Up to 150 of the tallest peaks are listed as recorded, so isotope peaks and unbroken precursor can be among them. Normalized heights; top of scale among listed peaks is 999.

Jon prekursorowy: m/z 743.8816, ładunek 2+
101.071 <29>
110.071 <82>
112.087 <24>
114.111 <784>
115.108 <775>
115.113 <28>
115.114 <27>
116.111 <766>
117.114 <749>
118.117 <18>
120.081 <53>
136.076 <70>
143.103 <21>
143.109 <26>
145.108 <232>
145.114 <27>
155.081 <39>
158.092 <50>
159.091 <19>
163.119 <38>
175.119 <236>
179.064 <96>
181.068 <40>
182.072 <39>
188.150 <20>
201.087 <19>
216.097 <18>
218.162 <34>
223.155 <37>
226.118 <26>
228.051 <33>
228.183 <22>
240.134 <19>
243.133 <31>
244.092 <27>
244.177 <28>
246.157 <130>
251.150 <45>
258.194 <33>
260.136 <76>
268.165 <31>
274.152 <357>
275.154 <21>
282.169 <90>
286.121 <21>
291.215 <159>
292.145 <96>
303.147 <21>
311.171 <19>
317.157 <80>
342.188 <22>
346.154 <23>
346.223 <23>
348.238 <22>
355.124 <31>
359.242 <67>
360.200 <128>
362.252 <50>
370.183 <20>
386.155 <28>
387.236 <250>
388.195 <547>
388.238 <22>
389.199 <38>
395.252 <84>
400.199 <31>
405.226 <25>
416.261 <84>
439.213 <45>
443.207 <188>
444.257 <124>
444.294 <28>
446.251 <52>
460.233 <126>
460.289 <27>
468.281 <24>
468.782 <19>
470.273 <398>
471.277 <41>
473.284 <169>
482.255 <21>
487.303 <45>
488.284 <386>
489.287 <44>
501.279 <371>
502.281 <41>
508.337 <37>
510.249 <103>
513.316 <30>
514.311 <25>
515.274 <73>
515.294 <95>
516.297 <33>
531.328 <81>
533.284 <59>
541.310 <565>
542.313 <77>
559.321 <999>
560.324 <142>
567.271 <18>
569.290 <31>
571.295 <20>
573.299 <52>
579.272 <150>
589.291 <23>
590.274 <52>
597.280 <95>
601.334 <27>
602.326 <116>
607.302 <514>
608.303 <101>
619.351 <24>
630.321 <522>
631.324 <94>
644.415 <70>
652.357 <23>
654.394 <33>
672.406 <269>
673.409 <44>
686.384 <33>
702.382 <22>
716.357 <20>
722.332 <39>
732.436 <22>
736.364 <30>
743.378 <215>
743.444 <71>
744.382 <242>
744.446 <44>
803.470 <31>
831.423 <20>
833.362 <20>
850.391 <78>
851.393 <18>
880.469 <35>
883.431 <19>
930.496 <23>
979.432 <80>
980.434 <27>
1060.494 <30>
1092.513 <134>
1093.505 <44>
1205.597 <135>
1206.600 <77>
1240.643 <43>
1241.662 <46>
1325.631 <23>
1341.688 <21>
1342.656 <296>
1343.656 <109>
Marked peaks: 114.11 reporter, 115.11 reporter, 116.11 reporter, 117.11 reporter, 607.30 y5, 175.12 y1, 145.11 tag ion, 443.21 y4-NH3, 1205.60 y10, 1092.51 y9, 460.23 y4, 608.30 y5 isotope, 282.17 b1, 395.25 b2, 110.07 imm H, 979.43 y8, 850.39 y7, 1206.60 y10 isotope, 120.08 imm F, 590.27 y5-NH3, 158.09 y1-NH3, 722.33 y6, 508.34 b3, 880.47 b6, 101.07 imm Q, 115.11 reporter, 115.11 reporter, 980.43 y8 isotope, 112.09 imm R-NH3, 346.15 y3-NH3, 833.36 y7-NH3, 118.12 reporter isotope, 851.39 y7 isotope
Proposed peptides:
* (itraq4)-HLIEQDFPGMR (99%)
Formula: C63[13C]3H103N18[15N]O18S
Theoretical neutral mass: 1485.7520 Da
Explained intensity: 36%

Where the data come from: Derived from Mus musculus. Conditions of this sample: material: sperm; itraq mix: Cmtm4 knockout and wild type. Cleavage enzyme: trypsin. Instrument for these spectra: Q Exactive.